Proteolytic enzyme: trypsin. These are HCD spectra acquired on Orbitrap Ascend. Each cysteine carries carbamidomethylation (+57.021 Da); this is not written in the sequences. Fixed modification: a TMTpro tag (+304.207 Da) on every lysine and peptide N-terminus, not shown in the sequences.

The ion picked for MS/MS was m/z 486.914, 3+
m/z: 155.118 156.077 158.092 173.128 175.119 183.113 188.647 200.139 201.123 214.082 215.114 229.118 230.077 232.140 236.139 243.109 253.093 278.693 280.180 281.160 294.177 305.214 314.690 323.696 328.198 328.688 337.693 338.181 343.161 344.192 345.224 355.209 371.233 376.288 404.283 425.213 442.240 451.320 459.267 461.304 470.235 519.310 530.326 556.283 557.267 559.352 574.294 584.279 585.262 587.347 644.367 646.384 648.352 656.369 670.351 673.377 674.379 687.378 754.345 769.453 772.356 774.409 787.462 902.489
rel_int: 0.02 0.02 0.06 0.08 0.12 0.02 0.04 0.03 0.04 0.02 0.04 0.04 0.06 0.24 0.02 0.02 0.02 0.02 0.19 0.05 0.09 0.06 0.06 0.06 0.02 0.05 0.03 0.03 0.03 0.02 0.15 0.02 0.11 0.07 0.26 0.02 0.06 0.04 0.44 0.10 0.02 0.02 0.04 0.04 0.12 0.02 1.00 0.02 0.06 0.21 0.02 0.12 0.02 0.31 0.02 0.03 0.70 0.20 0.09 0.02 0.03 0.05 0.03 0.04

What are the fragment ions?
175.119 y1 +R | 232.140 y2 +G | 345.224 y3 +L | 459.267 y4 +N | 574.294 y5 +D | 687.378 y6 +L | 344.192 y6++ | 774.409 y7 +S | 404.283 b1 +V | 461.304 b2 +G | 772.356 b5 +S[+79.9663]GS | 158.092 y1-NH3 | 215.114 y2-NH3 | 328.198 y3-NH3 | 442.240 y4-NH3 | 556.283 y5-H2O | 557.267 y5-NH3 | 670.351 y6-NH3 | 530.326 b3-H3PO4 | 587.347 b4-H3PO4 | 674.379 b5-H3PO4 | 754.345 b5-H2O | 787.462 b6-H3PO4 | 902.489 b7-H3PO4 | 376.288 a1 | 173.128 SL-CO internal | 183.113 SL-H2O internal | 201.123 SL internal | 229.118 LD internal | 230.077 DN internal | 343.161 LDN internal | 305.214 intact tag

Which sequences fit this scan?
VGS[+79.9663]GSLDNLGR
P(correct): 0.99

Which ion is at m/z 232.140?
m/z 232.140 is labelled y2, which refers to the last 2 residues (GR), charge 1+.

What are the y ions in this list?
y1, y2, y3, y4, y5, y6 and y7.

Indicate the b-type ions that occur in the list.
b1, b2 and b5.